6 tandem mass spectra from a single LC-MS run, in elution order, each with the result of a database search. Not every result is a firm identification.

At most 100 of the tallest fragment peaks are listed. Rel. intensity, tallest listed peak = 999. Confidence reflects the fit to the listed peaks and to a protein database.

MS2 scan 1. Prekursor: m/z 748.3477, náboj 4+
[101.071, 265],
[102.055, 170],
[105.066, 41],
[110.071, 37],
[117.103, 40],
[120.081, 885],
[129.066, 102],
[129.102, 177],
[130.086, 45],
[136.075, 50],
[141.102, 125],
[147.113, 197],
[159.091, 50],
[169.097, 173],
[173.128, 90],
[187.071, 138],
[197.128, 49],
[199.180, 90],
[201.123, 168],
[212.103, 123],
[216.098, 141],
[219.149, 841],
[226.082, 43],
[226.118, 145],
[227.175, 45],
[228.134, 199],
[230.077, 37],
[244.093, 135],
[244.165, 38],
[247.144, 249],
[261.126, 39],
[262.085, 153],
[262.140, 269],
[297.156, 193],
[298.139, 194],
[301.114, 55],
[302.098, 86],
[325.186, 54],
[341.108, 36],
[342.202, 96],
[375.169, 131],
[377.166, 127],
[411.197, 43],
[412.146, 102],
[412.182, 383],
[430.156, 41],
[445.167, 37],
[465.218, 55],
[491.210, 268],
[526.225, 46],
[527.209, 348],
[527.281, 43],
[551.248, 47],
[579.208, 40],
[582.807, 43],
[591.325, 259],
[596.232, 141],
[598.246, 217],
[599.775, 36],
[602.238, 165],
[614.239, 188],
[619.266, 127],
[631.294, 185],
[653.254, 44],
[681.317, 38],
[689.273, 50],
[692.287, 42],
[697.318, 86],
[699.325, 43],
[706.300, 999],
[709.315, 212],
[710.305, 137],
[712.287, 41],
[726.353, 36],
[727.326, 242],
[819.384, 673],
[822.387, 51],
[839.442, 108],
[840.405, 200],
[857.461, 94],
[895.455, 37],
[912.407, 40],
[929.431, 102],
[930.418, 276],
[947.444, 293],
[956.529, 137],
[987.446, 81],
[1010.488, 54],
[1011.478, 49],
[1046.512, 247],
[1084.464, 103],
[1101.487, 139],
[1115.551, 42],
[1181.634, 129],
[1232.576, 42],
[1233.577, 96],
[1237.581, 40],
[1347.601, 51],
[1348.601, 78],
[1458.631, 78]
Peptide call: FVPAENDSILM(+15.99)NPAQDGEVQLSQNDDK (prob. 0.99)
PTMs: oxidation on M11
Monoisotopic mass: 2989.3611 Da
Error: +0.2 ppm
Taxon: Homo sapiens
Interpreted peaks: 101.071 = immonium Q; 102.055 = immonium E; 120.081 = immonium F; 129.102 = y1-H2O; 130.086 = y1-NH3; 141.102 = internal PA-CO; 147.113 = y1; 169.097 = internal PA; 173.128 = internal SI-CO; 187.071 = internal GE; 197.128 = internal VP; 199.180 = internal IL-CO; 201.123 = internal SI; 212.103 = internal NP; 216.098 = internal SQ; 219.149 = a2; 226.082 = internal EN-H2O; 227.175 = internal IL; 228.134 = internal VQ; 230.077 = internal ND; 244.093 = internal EN; 247.144 = b2; 261.126 = internal LM(+15.99); 262.085 = internal M(+15.99)N; 262.140 = y2; 297.156 = internal PAQ; 298.139 = internal PAE; 301.114 = internal QDG; 302.098 = internal DGE; 375.169 = internal LM(+15.99)N; 377.166 = y3; 411.197 = internal NPAQ; 412.182 = internal PAEN; 430.156 = internal AEND; 445.167 = internal SQND; 465.218 = y8-H2O++; 491.210 = y4; 527.209 = internal PAEND; 598.246 = internal PAQDGE; 602.238 = y5-NH3; 614.239 = internal PAENDS; 619.266 = y5; 689.273 = y6-NH3; 706.300 = y6; 819.384 = y7; 822.387 = y15++; 929.431 = y8-H2O; 930.418 = y8-NH3; 947.444 = y8; 1046.512 = y9; 1232.576 = y11; 1233.577 = b11; 1458.631 = y13-NH3

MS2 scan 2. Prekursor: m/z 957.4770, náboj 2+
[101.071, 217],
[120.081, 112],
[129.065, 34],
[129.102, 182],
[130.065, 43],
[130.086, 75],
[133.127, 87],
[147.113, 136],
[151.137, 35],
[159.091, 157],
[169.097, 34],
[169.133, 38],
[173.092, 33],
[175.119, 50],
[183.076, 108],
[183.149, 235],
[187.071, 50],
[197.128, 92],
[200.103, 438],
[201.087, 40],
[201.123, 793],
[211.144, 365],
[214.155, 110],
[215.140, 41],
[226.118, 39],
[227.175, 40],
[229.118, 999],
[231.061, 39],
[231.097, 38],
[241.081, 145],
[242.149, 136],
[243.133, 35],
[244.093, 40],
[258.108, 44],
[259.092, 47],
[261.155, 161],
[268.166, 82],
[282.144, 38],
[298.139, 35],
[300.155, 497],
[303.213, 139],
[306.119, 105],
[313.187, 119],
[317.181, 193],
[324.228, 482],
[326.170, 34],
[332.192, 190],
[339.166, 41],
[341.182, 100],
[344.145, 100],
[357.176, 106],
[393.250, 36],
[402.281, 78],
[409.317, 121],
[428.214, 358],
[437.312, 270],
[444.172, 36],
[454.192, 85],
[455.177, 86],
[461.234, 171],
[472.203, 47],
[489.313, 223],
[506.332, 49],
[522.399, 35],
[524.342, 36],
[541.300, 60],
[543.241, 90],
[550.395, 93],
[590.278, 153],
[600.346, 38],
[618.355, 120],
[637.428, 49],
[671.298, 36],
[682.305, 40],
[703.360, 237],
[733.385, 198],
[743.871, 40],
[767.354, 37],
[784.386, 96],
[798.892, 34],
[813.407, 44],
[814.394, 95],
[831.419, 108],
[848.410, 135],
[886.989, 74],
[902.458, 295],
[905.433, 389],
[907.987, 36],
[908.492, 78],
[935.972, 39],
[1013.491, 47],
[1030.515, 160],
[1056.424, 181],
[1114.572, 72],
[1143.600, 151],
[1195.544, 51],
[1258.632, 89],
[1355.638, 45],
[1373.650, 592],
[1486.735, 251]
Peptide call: DLAQIN(+0.98)DLQAQLEEANK (prob. 0.99)
PTMs: deamidation on N6
Monoisotopic mass: 1912.9378 Da
Error: +0.9 ppm
Taxon: Homo sapiens
Interpreted peaks: 101.071 = immonium Q; 129.102 = y1-H2O; 130.086 = y1-NH3; 147.113 = y1; 173.092 = internal EA-CO; 183.076 = internal EA-H2O; 200.103 = internal AQ; 201.087 = internal EA; 201.123 = a2; 214.155 = internal QI-CO; 215.140 = internal LE-CO; 229.118 = b2; 231.061 = internal N(+0.98)D; 231.097 = internal EE-CO; 241.081 = internal EE-H2O; 242.149 = internal QI; 243.133 = internal LE; 259.092 = internal EE; 261.155 = y2; 282.144 = b3-H2O; 300.155 = b3; 313.187 = internal LAQ; 332.192 = y3; 344.145 = internal IN(+0.98)D; 357.176 = internal QIN(+0.98); 428.214 = b4; 444.172 = internal EEAN; 461.234 = y4; 472.203 = internal QIN(+0.98)D; 541.300 = b5; 590.278 = y5; 703.360 = y6; 743.871 = y13++; 798.892 = y14-H2O++; 813.407 = y7-H2O; 814.394 = y7-NH3; 831.419 = y7; 902.458 = y8; 1013.491 = y9-NH3; 1030.515 = y9; 1143.600 = y10; 1258.632 = y11; 1355.638 = y12-H2O; 1373.650 = y12; 1486.735 = y13

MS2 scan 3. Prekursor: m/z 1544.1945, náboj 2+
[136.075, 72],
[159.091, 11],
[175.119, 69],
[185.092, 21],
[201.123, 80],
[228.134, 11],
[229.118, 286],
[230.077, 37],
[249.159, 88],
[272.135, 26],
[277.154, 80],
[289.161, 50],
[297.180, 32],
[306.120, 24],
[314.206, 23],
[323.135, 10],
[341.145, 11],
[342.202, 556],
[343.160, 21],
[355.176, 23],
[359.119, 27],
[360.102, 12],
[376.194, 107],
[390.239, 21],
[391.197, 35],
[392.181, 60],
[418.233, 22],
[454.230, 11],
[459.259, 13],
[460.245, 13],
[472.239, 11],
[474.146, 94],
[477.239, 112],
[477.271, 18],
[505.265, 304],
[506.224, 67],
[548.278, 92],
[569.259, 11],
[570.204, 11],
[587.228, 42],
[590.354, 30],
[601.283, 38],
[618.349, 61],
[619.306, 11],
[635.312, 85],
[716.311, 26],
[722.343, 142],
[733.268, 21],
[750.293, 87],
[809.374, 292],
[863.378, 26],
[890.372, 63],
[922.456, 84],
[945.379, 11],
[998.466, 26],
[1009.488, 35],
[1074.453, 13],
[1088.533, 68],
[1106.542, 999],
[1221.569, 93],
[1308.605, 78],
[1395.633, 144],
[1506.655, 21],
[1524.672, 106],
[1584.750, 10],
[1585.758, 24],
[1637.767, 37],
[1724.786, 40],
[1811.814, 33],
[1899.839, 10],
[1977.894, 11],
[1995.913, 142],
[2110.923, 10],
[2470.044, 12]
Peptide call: DLIYIN(+0.98)DEDPSSSIESSDPSLSSSATSNR (prob. 0.80); alternatively DLIYINDEDPSSSIESSDPSLSSSATSNR picked at isotope +1 (prob. 0.15)
Taxon: Homo sapiens
Interpreted peaks (top candidate): 136.075 = immonium Y; 175.119 = y1; 185.092 = internal PS; 201.123 = a2; 229.118 = b2; 249.159 = internal IY-CO; 272.135 = y2-NH3; 277.154 = internal IY; 289.161 = y2; 314.206 = a3; 342.202 = b3; 360.102 = internal N(+0.98)DE; 376.194 = y3; 390.239 = internal LIY; 392.181 = internal YIN(+0.98); 472.239 = internal PSSSI; 477.239 = y4; 477.271 = a4; 505.265 = b4; 548.278 = y5; 590.354 = a5; 601.283 = internal PSSSIE; 618.349 = b5; 635.312 = y6; 722.343 = y7; 809.374 = y8; 922.456 = y9; 998.466 = y20++; 1009.488 = y10; 1074.453 = b9-H2O; 1088.533 = y11-H2O; 1106.542 = y11; 1221.569 = y12; 1308.605 = y13; 1395.633 = y14; 1506.655 = y15-H2O; 1524.672 = y15; 1637.767 = y16; 1724.786 = y17; 1811.814 = y18; 1977.894 = y20-H2O; 1995.913 = y20; 2110.923 = y21; 2470.044 = y24

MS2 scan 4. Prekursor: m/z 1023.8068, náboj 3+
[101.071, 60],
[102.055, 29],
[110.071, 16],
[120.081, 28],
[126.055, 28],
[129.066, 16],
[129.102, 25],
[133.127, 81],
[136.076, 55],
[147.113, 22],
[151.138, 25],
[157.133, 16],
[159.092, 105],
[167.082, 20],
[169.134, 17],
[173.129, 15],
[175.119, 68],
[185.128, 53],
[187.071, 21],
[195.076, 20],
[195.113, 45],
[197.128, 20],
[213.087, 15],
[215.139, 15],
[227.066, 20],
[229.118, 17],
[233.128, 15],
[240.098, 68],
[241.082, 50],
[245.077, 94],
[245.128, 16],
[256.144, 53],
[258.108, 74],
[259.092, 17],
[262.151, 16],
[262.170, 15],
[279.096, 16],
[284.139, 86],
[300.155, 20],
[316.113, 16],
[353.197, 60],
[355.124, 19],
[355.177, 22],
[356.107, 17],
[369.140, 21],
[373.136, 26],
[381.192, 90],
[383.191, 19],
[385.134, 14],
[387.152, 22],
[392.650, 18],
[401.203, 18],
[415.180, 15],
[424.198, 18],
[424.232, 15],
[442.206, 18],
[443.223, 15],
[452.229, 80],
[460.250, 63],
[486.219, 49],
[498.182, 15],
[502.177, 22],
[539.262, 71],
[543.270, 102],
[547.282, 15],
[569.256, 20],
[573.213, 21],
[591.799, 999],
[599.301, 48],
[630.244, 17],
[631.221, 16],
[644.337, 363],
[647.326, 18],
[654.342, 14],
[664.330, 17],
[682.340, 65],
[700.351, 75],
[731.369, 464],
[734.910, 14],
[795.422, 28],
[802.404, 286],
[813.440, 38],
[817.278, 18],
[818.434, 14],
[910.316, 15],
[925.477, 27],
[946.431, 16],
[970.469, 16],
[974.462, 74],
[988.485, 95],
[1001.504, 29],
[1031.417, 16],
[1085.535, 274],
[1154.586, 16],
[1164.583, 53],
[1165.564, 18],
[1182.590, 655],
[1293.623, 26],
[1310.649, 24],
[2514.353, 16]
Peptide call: LALDGETLGEEEQEDEQPPWASPSPTSR picked at isotope +1 (prob. 0.90)
PTMs: none
Monoisotopic mass: 3067.3894 Da
Taxon: Homo sapiens
Interpreted peaks: 101.071 = immonium Q; 102.055 = immonium E; 157.133 = a2; 159.092 = immonium W; 175.119 = y1; 185.128 = b2; 187.071 = internal GE; 195.113 = internal PP; 197.128 = internal TL-H2O; 215.139 = internal TL; 227.066 = internal ED-H2O; 229.118 = internal LD; 240.098 = internal EQ-H2O; 241.082 = internal EE-H2O; 245.077 = internal ED; 245.128 = y2-NH3; 256.144 = internal PW-CO; 258.108 = internal EQ; 259.092 = internal EE; 262.151 = y2; 284.139 = internal PW; 300.155 = internal ALD; 316.113 = internal GEE; 355.124 = internal QED-H2O; 355.177 = internal PWA; 369.140 = internal EEQ-H2O; 373.136 = internal QED; 381.192 = internal PPW; 383.191 = internal PSPT; 387.152 = internal EEQ; 401.203 = internal GETL; 415.180 = internal LDGE; 442.206 = internal PWAS; 443.223 = y4-NH3; 452.229 = internal PPWA; 460.250 = y4; 502.177 = internal EQED; 539.262 = internal PPWAS; 543.270 = y10++; 547.282 = y5; 591.799 = y11++; 599.301 = b6; 644.337 = y6; 682.340 = b7-H2O; 700.351 = b7; 731.369 = y7; 795.422 = b8-H2O; 802.404 = y8; 813.440 = b8; 970.469 = y9-H2O; 988.485 = y9; 1085.535 = y10; 1164.583 = y11-H2O; 1165.564 = y11-NH3; 1182.590 = y11; 1293.623 = y12-NH3; 1310.649 = y12

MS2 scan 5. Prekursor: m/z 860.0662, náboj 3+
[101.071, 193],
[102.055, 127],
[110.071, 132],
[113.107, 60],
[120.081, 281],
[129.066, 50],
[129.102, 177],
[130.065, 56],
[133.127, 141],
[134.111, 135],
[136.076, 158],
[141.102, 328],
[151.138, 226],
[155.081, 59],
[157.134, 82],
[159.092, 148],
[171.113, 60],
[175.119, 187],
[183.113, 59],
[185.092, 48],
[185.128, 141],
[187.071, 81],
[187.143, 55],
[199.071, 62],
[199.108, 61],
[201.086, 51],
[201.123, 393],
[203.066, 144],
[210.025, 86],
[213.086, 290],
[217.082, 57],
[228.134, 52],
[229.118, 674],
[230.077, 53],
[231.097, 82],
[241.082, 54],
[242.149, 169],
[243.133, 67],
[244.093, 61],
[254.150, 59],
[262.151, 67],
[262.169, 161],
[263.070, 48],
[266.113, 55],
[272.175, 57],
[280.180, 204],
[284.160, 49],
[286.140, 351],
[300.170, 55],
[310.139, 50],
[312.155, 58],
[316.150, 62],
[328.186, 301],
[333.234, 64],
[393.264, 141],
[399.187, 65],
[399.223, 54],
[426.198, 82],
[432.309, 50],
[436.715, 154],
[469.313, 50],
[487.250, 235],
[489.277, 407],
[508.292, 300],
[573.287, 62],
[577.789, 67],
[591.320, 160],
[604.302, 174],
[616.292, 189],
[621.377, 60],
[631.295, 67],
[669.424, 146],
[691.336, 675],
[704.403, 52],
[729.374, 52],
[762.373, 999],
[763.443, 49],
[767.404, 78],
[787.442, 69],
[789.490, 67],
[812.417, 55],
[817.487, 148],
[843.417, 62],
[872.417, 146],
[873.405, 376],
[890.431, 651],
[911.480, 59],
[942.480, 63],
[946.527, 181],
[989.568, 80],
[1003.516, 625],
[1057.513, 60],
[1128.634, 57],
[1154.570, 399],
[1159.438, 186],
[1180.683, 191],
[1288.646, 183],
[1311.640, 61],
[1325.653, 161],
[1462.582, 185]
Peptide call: LASETEDNDN(+0.98)SLGDILQASDNLSR (prob. 0.45); alternatively LASETEDN(+0.98)DNSLGDILQASDNLSR (prob. 0.40); alternatively LASETEDNDNSLGDILQASDNLSR picked at isotope +1 (prob. 0.10)
Taxon: Homo sapiens
Interpreted peaks (top candidate): 101.071 = immonium Q; 102.055 = immonium E; 157.134 = a2; 175.119 = y1; 185.128 = b2; 254.150 = b3-H2O; 262.151 = y2; 286.140 = internal LGD; 316.150 = internal N(+0.98)SL; 399.223 = internal LGDI; 436.715 = y8-H2O++; 489.277 = y4; 604.302 = y5; 631.295 = b6; 691.336 = y6; 762.373 = y7; 872.417 = y8-H2O; 873.405 = y8-NH3; 890.431 = y8; 1003.516 = y9; 1159.438 = b11-H2O; 1288.646 = y12; 1462.582 = b14

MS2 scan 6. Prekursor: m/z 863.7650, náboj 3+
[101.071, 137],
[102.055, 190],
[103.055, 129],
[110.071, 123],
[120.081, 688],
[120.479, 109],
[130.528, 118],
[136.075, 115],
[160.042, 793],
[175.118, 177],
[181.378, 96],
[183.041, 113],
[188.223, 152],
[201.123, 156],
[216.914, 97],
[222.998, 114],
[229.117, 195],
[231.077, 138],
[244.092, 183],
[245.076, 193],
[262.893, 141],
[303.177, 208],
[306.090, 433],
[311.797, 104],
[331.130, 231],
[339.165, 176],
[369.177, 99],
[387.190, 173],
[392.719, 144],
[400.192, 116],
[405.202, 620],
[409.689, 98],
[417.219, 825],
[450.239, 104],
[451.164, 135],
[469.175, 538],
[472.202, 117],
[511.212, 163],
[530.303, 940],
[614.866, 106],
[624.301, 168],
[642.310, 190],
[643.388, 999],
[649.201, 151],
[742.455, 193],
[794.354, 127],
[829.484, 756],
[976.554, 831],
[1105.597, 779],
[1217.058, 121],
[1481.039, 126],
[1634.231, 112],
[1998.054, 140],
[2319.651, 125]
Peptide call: EVQDGIELQAGDEVEFSVILNQR picked at isotope +1 (prob. 0.90)
PTMs: none
Monoisotopic mass: 2587.2766 Da
Taxon: Homo sapiens
Interpreted peaks: 101.071 = immonium Q; 102.055 = a1; 120.081 = immonium F; 175.118 = y1; 201.123 = a2; 229.117 = b2; 244.092 = internal QD; 245.076 = internal DE; 303.177 = y2; 339.165 = b3-H2O; 400.192 = y3-NH3; 417.219 = y3; 472.202 = b4; 511.212 = b5-H2O; 530.303 = y4; 624.301 = b6-H2O; 642.310 = b6; 643.388 = y5; 742.455 = y6; 829.484 = y7; 976.554 = y8; 1105.597 = y9

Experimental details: Derived from Homo sapiens. Conditions of this sample: material: T lymphocyte nuclei; extract: TiO2 phosphopeptide enrichment; silac mix: resting vs IL-2 stimulated 5 min. Cleavage enzyme: trypsin. Peptide fragmentation: HCD.